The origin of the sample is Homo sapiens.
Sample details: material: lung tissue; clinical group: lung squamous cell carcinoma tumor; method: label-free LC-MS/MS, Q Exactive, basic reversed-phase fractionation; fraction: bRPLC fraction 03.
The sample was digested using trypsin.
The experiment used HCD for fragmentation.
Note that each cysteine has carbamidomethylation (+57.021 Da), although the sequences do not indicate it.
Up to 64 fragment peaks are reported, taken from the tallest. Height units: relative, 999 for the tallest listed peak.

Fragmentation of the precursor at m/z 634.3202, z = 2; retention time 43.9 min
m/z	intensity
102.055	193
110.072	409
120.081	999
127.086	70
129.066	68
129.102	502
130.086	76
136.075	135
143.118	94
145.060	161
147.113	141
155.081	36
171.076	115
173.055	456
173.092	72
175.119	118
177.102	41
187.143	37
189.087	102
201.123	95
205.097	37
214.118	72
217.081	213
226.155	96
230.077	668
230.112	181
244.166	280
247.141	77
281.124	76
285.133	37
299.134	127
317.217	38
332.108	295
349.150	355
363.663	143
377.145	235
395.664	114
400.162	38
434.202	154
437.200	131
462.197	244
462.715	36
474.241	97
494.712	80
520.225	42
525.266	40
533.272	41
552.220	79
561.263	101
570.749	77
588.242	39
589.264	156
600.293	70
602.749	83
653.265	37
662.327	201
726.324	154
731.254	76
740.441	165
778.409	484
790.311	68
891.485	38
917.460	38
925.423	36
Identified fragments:
102.06 → immonium E
120.08 → immonium F
129.10 → y1-H2O
130.09 → y1-NH3
136.08 → immonium Y
145.06 → a1
147.11 → y1
173.06 → b1
201.12 → y2-NH3
230.08 → b2
281.12 → int. PSN-H2O
299.13 → int. PSN
317.22 → y3
349.15 → a3
377.15 → b3
462.20 → int. PSNY
561.26 → int. PSNYV
778.41 → y7
891.49 → y8
Proposed sequence: (+43.01)-EGFIPSNYVAK
Est. probability: 99%
PTMs: carbamylation on the N-terminus
Elemental formula: C58H86N14O18
Theoretical neutral mass: 1266.6245 Da
Mass error: +1.1 ppm
Cleavages seen: 6 of 10
From protein: Tyrosine-protein kinase Lyn (LYN, P07948)
Protein positions: 110-120
Precursor neutral mass: 1266.626 Da
Order taken from the database: P5-Y8, V9-A10